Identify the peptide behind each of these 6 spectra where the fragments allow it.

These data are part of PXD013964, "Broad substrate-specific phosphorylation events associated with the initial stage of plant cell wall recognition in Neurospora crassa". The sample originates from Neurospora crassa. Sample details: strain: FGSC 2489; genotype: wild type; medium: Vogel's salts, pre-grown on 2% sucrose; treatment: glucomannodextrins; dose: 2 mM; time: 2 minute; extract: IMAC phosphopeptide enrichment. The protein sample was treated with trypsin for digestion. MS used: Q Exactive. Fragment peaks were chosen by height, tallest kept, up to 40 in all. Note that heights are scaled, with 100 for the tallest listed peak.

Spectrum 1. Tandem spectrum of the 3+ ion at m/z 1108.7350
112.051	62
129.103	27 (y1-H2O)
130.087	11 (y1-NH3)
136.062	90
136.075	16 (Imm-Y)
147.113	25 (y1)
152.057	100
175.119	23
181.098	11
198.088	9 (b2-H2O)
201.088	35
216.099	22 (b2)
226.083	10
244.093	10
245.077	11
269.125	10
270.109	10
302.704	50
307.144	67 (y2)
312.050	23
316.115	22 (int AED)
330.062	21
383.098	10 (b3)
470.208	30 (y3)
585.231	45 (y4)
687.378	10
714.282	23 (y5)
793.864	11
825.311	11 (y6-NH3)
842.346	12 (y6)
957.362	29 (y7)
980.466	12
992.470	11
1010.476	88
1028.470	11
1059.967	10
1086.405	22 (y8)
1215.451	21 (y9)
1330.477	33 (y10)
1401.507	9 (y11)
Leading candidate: TNS[+79.9663]PTSSSS[+79.9663]AAEDIAENTADEEDQEDYC[+57.0215]K 15%; or TNS[+79.9663]PTSS[+79.9663]SSAAEDIAENTADEEDQEDYC[+57.0215]K 15%; or TNS[+79.9663]PTS[+79.9663]SSSAAEDIAENTADEEDQEDYC[+57.0215]K 15%; or TNS[+79.9663]PTSSS[+79.9663]SAAEDIAENTADEEDQEDYC[+57.0215]K 15%

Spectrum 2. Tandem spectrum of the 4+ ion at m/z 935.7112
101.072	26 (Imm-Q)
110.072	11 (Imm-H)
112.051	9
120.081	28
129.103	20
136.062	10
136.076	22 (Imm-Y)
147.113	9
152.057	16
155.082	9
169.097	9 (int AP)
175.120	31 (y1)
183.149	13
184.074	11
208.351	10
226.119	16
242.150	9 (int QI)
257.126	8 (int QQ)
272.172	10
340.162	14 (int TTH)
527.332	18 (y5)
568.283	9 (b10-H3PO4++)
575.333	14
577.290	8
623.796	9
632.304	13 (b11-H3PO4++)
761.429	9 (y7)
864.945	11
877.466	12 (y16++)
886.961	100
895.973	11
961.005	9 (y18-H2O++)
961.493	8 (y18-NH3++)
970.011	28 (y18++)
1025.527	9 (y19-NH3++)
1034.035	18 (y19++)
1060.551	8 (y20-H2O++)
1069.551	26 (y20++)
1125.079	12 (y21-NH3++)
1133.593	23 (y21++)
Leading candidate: LS[+79.9663]QQTTHTQQQIQAQGQSYSRPTSTLYAPIAAR 30%; or LSQQT[+79.9663]THTQQQIQAQGQSYSRPTSTLYAPIAAR 20%; or LSQQTT[+79.9663]HTQQQIQAQGQSYSRPTSTLYAPIAAR 20%; or LSQQTTHT[+79.9663]QQQIQAQGQSYSRPTSTLYAPIAAR 20%

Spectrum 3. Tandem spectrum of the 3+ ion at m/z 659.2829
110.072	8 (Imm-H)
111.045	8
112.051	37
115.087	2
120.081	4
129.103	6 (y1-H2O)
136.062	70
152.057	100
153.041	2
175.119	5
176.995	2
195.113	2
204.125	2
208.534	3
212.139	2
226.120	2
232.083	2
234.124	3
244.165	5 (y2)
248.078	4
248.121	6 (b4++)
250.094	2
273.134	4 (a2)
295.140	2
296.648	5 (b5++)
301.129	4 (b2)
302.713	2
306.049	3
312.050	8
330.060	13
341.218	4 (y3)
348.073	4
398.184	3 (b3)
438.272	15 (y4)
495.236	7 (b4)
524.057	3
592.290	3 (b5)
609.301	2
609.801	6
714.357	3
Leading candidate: HYPPPPQS[+79.9663]AGSSAT[+79.9663]PPPK 45%; or HYPPPPQSAGS[+79.9663]SAT[+79.9663]PPPK 15%; or HYPPPPQSAGSS[+79.9663]AT[+79.9663]PPPK 10%; or HYPPPPQS[+79.9663]AGSS[+79.9663]ATPPPK 10%

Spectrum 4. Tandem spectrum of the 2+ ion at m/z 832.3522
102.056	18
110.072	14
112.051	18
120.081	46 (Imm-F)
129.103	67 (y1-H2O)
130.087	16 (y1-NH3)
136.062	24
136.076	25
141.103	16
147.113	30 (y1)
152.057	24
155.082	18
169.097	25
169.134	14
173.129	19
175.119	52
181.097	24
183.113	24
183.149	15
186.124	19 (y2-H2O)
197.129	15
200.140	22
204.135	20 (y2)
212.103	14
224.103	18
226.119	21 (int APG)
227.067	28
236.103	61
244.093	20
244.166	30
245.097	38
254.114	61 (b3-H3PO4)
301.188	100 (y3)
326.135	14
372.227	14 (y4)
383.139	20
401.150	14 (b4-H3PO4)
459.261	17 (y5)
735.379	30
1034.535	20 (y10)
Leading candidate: SS[+79.9663]PM[+15.9949]MPTFMVSAPGK 65%; or S[+79.9663]SPM[+15.9949]MPTFMVSAPGK 25%; or S[+79.9663]SPMM[+15.9949]PTFMVSAPGK 10%

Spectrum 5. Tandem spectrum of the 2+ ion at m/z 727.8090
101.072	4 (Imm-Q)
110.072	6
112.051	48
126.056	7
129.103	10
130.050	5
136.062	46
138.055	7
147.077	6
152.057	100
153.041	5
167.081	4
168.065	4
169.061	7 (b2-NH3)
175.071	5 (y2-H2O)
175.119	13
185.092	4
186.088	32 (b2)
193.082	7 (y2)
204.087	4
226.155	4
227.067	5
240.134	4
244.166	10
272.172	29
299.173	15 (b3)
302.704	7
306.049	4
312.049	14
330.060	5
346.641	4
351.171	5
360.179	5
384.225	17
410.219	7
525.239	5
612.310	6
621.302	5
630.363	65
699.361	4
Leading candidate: GQIVTTESDDDTSS 60%

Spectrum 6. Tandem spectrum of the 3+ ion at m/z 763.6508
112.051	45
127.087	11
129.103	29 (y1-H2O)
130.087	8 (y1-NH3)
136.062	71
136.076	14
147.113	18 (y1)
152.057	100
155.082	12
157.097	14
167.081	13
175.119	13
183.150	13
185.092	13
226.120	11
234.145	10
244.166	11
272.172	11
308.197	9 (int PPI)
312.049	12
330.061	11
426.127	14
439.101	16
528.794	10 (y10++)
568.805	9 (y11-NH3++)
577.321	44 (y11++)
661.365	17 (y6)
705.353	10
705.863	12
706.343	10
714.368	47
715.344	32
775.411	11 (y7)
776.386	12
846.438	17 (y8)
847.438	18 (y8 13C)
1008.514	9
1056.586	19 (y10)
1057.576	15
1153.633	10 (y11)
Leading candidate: DGSDS[+79.9663]PSGSVS[+79.9663]PPIANGTNNKK 30%; or DGSDS[+79.9663]PS[+79.9663]GSVSPPIANGTNNKK 10%; or DGSDS[+79.9663]PSGS[+79.9663]VSPPIANGTNNKK 10%; or DGS[+79.9663]DS[+79.9663]PSGSVSPPIANGTNNKK 10%